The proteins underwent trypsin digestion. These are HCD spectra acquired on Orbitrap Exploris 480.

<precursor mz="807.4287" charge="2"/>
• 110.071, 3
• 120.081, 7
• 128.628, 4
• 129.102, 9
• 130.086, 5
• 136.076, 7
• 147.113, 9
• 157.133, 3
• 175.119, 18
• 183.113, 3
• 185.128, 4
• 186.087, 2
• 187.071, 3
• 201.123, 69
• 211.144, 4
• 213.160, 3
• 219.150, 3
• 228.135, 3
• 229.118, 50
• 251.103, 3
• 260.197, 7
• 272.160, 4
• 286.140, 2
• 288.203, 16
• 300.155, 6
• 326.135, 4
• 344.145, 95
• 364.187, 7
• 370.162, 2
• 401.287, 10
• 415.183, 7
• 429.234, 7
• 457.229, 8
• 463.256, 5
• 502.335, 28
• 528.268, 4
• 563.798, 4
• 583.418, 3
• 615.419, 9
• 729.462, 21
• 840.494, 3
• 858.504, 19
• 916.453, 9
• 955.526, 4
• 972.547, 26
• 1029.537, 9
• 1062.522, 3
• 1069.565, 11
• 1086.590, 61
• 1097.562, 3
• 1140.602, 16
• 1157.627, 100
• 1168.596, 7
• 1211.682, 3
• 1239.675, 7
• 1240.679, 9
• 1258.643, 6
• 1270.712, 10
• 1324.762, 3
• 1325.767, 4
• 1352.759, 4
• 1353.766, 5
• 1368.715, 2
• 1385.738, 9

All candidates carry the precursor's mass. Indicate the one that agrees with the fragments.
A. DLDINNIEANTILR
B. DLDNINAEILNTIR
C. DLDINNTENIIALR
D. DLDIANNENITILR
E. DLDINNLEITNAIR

(D)
The counts of b and y ions that match are 10 for A, 8 for B, 8 for C, 16 for D and 8 for E.

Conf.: 0.99
Peak assignments: 175.119 = y1; 288.203 = y2; 401.287 = y3; 502.335 = y4; 615.419 = y5; 729.462 = y6; 858.504 = y7; 972.547 = y8; 1086.590 = y9; 1157.627 = y10; 1270.712 = y11; 1385.738 = y12; 229.118 = b2; 344.145 = b3; 457.229 = b4; 528.268 = b5; 840.494 = y7-18; 955.526 = y8-17; 1069.565 = y9-17; 1140.602 = y10-17; 1368.715 = y12-17; 326.135 = b3-18; 201.123 = a2; 429.234 = a4; 157.133 = int(IA-28); 185.128 = int(IA); 186.087 = int(AN); 228.135 = int(NI); 300.155 = int(DIA)